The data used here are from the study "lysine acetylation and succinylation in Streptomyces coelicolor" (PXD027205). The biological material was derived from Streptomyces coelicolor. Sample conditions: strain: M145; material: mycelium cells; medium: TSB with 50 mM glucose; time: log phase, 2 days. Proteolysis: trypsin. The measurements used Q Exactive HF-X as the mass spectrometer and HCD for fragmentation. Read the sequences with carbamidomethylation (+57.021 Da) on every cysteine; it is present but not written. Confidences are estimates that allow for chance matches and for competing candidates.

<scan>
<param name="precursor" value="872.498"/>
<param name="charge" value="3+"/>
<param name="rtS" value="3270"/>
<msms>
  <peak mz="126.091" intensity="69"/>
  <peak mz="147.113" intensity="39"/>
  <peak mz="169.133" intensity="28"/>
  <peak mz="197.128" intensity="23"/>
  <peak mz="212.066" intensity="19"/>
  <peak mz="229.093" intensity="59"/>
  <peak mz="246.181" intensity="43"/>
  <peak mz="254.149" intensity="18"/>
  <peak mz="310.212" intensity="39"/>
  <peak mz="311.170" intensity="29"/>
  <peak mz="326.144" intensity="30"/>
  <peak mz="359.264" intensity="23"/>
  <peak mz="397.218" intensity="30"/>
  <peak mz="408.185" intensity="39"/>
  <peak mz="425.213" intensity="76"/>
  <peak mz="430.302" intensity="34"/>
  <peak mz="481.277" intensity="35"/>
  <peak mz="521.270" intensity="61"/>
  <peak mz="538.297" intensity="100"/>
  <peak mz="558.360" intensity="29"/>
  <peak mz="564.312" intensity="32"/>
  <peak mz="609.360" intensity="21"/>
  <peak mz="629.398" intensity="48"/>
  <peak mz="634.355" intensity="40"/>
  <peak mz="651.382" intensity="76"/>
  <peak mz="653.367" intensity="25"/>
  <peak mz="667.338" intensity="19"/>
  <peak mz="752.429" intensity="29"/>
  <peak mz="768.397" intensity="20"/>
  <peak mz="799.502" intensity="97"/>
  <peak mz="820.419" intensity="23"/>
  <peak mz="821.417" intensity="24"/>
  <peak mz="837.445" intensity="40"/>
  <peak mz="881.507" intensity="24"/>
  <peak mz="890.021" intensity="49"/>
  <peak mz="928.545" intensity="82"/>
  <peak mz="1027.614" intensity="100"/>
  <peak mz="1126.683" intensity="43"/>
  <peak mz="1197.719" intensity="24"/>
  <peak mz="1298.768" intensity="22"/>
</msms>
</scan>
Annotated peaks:
ion	m/z
y1 +K	147.113
y2 +V	246.181
y3 +I	359.264
y4 +A	430.302
y5 +Q	558.360
y6 +A	629.398
y8 +GL	799.502
y9 +E	928.545
y10 +V	1027.614
y11 +V	1126.683
y12 +A	1197.719
y13 +T	1298.768
y18^2	890.021
b2 +NN	229.093
b3 +P	326.144
b4 +V	425.213
b5 +L	538.297
b6 +I	651.382
b8 +GE	837.445
y18-NH3^2	881.507
b2-NH3	212.066
b4-NH3	408.185
b5-NH3	521.270
b6-NH3	634.355
b8-NH3	820.419
a4	397.218
internal PV-CO	169.133
internal PV	197.128
internal PGV	254.149
internal PVL	310.212
internal NPV	311.170
internal PGVGK[Acetyl]	481.277
internal PVLIGE	609.360
imm. K(ac)-NH3	126.091
b8-NH3 13C	821.417
Suggested sequence: NNPVLIGEPGVGK[Acetyl]TAVVEGLAQAIVK
Confidence: near certain
Runners-up: n/a
Modifications: acetylation on K13
Theoretical neutral mass: 2614.4694 Da
Cleavages seen: 18 of 25
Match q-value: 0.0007
Source protein: Clp-family ATP-binding protease (SCO3373, Q9S6T8)
Protein positions: 206-231
Organism: Streptomyces coelicolor
Precursor neutral mass: 2614.472 Da